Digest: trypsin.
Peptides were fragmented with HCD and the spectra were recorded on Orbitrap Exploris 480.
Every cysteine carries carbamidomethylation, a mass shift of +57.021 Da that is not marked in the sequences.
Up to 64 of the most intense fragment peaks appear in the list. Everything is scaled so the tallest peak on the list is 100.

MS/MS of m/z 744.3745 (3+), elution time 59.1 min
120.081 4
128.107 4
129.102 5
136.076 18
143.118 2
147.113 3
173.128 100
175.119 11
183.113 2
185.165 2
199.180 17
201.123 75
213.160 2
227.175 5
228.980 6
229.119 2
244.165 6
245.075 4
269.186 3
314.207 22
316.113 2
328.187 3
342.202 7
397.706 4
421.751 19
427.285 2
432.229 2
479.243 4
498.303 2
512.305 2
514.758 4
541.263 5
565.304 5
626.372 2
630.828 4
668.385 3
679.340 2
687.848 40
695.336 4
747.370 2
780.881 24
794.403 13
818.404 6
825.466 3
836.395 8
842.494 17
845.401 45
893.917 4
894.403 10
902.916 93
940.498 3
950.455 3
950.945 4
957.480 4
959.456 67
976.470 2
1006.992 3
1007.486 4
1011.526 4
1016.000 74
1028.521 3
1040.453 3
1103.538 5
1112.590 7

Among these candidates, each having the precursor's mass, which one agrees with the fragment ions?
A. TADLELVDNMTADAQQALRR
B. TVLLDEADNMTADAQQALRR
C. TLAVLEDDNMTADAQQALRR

Which one? B, TVLLDEADNMTADAQQALRR.

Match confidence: near certain, 99%
Assigned peaks: 175.119 y1; 842.494 y7; 421.751 y7^2; 565.304 y10^2; 630.828 y11^2; 687.848 y12^2; 780.881 y14^2; 845.401 y15^2; 902.916 y16^2; 959.456 y17^2; 1016.000 y18^2; 201.123 b2; 314.207 b3; 626.372 y5-17; 825.466 y7-17; 940.498 y8-17; 1011.526 y9-17; 679.340 y12-17^2; 836.395 y15-18^2; 893.917 y16-18^2; 894.403 y16-17^2; 950.455 y17-18^2; 950.945 y17-17^2; 1006.992 y18-18^2; 1007.486 y18-17^2; 183.113 b2-18; 173.128 a2; 185.165 int(VL-28); 199.180 int(LL-28); 213.160 int(VL); 227.175 int(LL); 229.119 int(LD); 245.075 int(DE); 316.113 int(DEA); 342.202 int(LLD)